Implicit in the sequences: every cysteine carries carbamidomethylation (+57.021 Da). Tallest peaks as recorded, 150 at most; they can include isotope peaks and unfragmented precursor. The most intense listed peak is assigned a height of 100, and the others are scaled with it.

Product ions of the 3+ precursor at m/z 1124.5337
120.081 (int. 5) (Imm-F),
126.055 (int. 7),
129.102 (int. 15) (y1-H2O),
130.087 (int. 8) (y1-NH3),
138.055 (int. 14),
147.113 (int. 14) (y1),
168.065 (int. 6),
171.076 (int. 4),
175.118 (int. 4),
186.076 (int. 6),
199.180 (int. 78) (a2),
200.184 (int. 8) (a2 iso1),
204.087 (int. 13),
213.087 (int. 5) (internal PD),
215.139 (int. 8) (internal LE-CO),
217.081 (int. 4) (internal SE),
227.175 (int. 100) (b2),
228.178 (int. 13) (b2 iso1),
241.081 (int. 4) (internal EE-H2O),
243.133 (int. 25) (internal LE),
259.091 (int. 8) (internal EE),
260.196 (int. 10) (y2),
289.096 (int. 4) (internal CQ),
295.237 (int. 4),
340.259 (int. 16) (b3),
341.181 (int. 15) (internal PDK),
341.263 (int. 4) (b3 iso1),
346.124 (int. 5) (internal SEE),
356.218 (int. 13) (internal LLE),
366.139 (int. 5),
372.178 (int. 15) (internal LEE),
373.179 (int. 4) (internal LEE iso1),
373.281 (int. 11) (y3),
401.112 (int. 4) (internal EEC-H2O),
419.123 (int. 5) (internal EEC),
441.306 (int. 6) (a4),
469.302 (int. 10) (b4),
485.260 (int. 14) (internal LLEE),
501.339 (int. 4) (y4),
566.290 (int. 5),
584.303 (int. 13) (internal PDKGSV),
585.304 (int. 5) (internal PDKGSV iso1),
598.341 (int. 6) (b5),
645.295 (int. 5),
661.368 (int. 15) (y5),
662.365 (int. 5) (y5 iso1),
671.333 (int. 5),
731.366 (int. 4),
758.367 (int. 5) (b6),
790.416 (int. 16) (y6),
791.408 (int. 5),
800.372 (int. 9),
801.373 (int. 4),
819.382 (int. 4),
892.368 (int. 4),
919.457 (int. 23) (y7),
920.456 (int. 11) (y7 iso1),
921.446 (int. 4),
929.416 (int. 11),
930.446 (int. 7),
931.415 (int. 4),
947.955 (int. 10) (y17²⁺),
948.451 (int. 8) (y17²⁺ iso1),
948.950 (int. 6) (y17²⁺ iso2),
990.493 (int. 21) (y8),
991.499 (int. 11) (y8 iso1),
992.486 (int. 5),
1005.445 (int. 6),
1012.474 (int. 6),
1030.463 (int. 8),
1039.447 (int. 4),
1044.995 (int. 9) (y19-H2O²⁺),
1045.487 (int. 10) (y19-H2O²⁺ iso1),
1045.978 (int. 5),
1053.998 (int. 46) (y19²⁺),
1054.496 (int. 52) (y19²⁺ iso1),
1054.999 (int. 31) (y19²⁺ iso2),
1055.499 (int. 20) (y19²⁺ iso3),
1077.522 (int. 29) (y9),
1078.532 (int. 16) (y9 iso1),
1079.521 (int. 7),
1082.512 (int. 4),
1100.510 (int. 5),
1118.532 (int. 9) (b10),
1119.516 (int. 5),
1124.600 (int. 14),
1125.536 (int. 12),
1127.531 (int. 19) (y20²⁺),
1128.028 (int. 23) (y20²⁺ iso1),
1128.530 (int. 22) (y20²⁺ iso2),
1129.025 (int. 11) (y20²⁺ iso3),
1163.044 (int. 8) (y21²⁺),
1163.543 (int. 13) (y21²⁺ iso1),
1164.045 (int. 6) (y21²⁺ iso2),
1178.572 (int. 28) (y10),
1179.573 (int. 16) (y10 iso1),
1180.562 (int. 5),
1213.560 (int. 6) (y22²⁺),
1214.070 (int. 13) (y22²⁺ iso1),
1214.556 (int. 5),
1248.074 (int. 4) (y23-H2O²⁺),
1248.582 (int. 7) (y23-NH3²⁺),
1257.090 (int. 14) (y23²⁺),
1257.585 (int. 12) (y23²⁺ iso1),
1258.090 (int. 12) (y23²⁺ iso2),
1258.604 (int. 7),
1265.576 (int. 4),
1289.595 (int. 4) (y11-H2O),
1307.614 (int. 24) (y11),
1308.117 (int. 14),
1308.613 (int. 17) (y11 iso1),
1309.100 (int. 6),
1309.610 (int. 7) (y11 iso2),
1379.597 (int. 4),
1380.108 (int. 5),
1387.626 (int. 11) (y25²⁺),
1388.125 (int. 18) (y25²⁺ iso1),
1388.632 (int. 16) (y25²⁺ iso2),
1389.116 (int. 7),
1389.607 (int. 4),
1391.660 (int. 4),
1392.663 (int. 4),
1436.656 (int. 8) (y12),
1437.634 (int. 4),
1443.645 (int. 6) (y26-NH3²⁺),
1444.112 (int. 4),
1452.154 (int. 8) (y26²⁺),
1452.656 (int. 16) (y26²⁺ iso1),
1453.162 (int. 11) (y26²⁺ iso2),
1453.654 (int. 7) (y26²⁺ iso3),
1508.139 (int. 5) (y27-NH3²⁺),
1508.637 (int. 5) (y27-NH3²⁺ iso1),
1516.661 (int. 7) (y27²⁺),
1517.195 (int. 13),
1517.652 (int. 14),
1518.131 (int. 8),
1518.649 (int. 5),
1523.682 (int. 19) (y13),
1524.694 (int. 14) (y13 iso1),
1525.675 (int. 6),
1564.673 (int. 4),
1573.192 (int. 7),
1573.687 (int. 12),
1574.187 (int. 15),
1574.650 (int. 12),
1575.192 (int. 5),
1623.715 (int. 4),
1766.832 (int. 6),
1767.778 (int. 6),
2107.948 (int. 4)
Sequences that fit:
- ILLEECTSTAFPDKGSVSEETSAEECQLLK, secure
PTMs: only the fixed ones
Molecular formula: C142H231N35O55S2
Calculated mass: 3370.5796 Da
Error: -0.1 ppm
Intensity explained: 75%
Backbone bonds with an ion: 24 of 29
Order not fixed by the main ion series: P12-D13, K14-V17

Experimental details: The sample was sourced from Homo sapiens. Recorded for this sample: material: ejaculated spermatozoa. Enzymatic digestion was performed using trypsin. Fragmentation | HCD.